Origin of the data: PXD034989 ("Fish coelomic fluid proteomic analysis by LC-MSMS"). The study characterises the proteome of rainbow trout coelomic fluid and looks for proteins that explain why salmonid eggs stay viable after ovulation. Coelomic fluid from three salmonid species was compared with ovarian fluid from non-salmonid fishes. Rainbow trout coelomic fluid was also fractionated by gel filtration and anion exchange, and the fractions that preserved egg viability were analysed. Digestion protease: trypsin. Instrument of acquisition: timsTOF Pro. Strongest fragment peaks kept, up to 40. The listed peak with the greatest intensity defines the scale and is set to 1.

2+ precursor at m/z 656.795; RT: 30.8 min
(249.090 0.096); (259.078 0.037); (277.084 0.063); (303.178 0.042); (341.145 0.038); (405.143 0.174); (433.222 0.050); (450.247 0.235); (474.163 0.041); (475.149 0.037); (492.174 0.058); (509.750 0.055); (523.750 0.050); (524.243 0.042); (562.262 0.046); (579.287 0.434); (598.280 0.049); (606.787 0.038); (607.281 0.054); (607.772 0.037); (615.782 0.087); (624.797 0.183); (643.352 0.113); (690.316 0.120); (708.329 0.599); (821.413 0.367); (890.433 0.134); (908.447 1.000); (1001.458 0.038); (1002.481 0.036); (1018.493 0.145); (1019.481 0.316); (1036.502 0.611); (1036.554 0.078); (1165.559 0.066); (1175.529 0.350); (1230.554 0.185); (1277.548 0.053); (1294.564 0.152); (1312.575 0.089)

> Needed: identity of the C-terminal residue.
That is arginine (R).

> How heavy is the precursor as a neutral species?
1311.575 Da, calculated as (m/z − 1.00728) × 2.

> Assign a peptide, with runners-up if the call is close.
M[+15.9949]EQSLEEFQR (confidence 0.99)

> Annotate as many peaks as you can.
303.178: y2+
450.247: y3+
579.287: y4+
708.329: y5+
821.413: y6+
908.447: y7+
1036.502: y8+
277.084: b2+
405.143: b3+
492.174: b4+
433.222: y3-NH3+
562.262: y4-NH3+
690.316: y5-H2O+
890.433: y7-H2O+
1018.493: y8-H2O+
1019.481: y8-NH3+
509.750: y8-H2O++
341.145: b3-CH4SO+
474.163: b4-H2O+
475.149: b4-NH3+
249.090: a2+
624.797: p-CH4SO++
1312.575: p+

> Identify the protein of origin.
Apolipoprotein A-IV (LOC116047179, A0A8C9X325, Sander lucioperca), residues 186 to 195 (not unique: other genes encoding it, 1).

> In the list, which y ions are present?
y2, y3, y4, y5, y6, y7 and y8.

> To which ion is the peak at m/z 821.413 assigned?
The peak at m/z 821.413 belongs to y6+, i.e. the last 6 residues (LEEFQR), charge 1+.

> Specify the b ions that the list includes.
b2, b3 and b4.